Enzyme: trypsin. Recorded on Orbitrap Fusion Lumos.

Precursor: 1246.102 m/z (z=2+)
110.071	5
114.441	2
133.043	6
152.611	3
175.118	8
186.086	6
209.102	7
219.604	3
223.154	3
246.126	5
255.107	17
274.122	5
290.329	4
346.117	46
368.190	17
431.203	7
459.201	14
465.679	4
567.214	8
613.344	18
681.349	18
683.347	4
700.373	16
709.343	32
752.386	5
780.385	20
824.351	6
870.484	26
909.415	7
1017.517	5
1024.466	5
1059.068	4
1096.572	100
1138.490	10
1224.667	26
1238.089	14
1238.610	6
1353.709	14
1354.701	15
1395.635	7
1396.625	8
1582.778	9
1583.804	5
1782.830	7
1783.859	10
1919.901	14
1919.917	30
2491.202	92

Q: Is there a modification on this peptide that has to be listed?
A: Yes, the peptide is modified: carbamidomethylation on C3.

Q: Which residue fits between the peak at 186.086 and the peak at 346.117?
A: Between the peaks lies a gap of 160.031, matching cysteine (C) with carbamidomethylation, for which the residue mass is 160.031.

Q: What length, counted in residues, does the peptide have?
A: Residues: 22.

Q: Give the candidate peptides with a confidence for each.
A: GQC[+57.0215]IIHAENDEKPEGLSPNLNR
ID confidence: 0.99

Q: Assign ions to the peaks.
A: {"175.12": "y1", "613.34": "y5", "700.37": "y6", "870.48": "y8", "1096.57": "y10", "1224.67": "y11", "1353.71": "y12", "1582.78": "y14", "1919.92": "y17", "186.09": "b2", "346.12": "b3", "459.20": "b4", "709.34": "b6", "780.39": "b7", "909.42": "b8", "1138.49": "b10", "1395.64": "b12", "683.35": "y6-NH3", "431.20": "a4", "681.35": "a6", "752.39": "a7", "2491.20": "parent", "209.10": "HA internal", "246.13": "C[+57.0215]I-CO internal", "274.12": "C[+57.0215]I internal", "110.07": "immonium H", "133.04": "immonium C(cam)", "1354.70": "y12 M+1"}